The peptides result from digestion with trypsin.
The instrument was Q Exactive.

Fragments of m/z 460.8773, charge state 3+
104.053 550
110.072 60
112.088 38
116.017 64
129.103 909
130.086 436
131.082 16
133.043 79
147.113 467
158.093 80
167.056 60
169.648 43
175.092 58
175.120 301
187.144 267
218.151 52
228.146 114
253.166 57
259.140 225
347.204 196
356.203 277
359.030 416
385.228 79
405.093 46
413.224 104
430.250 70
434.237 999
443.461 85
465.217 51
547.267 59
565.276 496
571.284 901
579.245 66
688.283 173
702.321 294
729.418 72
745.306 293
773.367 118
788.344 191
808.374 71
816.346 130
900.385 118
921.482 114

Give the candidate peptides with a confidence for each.
RAQGC(+57.02)DGAMSATR
Probability correct: 99%

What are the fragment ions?
104.053 is imm M, 112.088 is imm R-NH3, 133.043 is imm C(cam), 158.093 is y1-NH3, 175.120 is y1, 228.146 is b2, 259.140 is y2-NH3, 347.204 is y3, 356.203 is b3, 413.224 is b4, 434.237 is y4, 547.267 is y5-H2O, 565.276 is y5, 688.283 is b6, 745.306 is b7, 788.344 is a8, 816.346 is b8

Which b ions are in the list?
b2, b3, b4, b6, b7 and b8.